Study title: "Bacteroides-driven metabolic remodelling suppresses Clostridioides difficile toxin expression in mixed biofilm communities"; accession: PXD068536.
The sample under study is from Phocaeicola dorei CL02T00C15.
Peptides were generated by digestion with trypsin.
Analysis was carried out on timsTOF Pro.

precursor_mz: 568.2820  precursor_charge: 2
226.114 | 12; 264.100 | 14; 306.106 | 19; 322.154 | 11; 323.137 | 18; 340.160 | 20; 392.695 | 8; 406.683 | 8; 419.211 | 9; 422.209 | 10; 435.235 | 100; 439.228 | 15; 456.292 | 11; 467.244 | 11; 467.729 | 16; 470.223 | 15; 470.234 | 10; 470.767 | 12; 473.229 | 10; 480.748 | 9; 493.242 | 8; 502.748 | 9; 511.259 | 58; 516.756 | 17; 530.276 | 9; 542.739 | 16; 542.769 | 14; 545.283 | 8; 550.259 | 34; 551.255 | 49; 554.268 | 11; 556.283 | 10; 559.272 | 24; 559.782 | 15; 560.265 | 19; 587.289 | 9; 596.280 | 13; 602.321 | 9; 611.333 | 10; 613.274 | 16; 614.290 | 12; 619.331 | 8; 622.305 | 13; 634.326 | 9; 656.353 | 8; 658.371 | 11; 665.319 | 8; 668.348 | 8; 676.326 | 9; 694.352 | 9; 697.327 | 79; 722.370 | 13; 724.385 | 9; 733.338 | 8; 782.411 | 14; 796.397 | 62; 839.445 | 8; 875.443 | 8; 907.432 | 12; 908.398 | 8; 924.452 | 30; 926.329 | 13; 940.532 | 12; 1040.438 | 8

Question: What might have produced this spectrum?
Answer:
1. NPQVFDPYR	confident

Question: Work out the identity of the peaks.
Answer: b3-H2O at 322.154; b3-NH3 at 323.137; b3 at 340.160; y3 at 435.235; b4 at 439.228; y8-NH3^2+ at 502.748; y8^2+ at 511.259; y4 at 550.259; parent-H2O^2+ at 559.272; y5 at 697.327; y6 at 796.397; y7-NH3 at 907.432; y7 at 924.452

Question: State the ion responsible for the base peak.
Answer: m/z 435.235 is identified as y3, representing the last 3 residues (PYR), charge 1+.